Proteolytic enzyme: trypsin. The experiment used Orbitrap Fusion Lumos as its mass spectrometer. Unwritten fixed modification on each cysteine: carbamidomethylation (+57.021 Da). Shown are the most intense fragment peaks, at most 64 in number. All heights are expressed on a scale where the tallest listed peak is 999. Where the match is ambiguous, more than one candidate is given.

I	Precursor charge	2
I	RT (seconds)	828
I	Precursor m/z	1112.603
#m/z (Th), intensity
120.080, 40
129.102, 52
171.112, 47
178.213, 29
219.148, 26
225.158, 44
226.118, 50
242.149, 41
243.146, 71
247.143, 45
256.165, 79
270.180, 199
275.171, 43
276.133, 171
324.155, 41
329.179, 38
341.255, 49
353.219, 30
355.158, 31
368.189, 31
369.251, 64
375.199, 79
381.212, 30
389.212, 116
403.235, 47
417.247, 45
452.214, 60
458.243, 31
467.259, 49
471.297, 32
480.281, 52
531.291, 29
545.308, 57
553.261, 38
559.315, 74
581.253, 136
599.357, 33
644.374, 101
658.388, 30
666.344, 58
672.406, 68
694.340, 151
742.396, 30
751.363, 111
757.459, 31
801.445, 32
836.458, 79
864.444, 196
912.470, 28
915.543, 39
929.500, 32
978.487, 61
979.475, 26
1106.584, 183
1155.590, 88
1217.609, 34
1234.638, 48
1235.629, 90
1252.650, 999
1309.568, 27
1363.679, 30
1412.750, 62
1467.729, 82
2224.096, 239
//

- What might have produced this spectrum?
  IGVVFQISQPPEQELGINKQ 99%

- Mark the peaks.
  275.171 y2, 389.212 y3, 559.315 y5, 672.406 y6, 801.445 y7, 929.500 y8, 1155.590 y10, 1252.650 y11, 1467.729 y13, 171.112 b2, 270.180 b3, 369.251 b4, 644.374 b6, 757.459 b7, 912.470 y8-NH3, 1234.638 y11-H2O, 1235.629 y11-NH3, 1363.679 y12-NH3, 341.255 a4, 219.148 int. VF-CO, 226.118 int. QP, 242.149 int. QI, 243.146 int. NK, 247.143 int. VF, 256.165 int. GVV, 276.133 int. FQ, 324.155 int. PPE, 329.179 int. QIS, 355.158 int. PEQ, 375.199 int. VFQ, 403.235 int. GVVF, 452.214 int. QPPE, 581.253 int. PPEQE, 694.340 int. PPEQEL, 120.080 imm. F

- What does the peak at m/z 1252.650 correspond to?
  m/z 1252.650 is assigned as y11, that is, the last 11 residues (PPEQELGINKQ), charge 1+.